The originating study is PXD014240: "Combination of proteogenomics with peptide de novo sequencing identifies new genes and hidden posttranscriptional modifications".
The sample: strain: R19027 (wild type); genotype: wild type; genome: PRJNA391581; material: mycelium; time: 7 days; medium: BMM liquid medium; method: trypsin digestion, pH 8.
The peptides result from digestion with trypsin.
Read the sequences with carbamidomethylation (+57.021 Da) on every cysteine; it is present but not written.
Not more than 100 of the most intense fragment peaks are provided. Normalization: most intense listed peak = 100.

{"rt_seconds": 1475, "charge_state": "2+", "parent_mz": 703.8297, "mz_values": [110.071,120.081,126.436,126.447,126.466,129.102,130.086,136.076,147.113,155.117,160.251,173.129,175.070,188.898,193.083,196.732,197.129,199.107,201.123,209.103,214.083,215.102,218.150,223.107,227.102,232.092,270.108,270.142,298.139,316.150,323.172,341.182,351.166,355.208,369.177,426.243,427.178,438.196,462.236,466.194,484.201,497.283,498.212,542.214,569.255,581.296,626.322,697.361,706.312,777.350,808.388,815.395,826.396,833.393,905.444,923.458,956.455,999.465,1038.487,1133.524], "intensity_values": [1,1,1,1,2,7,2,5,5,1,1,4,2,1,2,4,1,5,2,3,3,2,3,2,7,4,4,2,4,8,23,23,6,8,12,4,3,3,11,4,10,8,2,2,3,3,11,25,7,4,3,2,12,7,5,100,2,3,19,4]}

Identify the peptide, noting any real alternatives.
* (pyro)-QGTVDPEAEAAHAK (99%)

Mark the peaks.
| m/z | ion |
|---|---|
| 110.071 | H immonium |
| 129.102 | y1-H2O |
| 130.086 | y1-NH3 |
| 147.113 | y1 |
| 199.107 | internal PE-CO |
| 201.123 | y2-NH3 |
| 209.103 | internal AH |
| 215.102 | internal VD |
| 218.150 | y2 |
| 227.102 | internal PE |
| 270.108 | b3 |
| 298.139 | internal PEA |
| 316.150 | internal TVD |
| 341.182 | a4 |
| 351.166 | b4-H2O |
| 355.208 | y3 |
| 369.177 | b4 |
| 426.243 | y4 |
| 462.236 | y9(2+) |
| 466.194 | b5-H2O |
| 484.201 | b5 |
| 497.283 | y5 |
| 569.255 | internal PEAEAA |
| 626.322 | y6 |
| 697.361 | y7 |
| 808.388 | y8-H2O |
| 826.396 | y8 |
| 905.444 | y9-H2O |
| 923.458 | y9 |
| 1038.487 | y10 |

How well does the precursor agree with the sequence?
The m/z should be 703.8310 in theory, so the error is -1.8 ppm.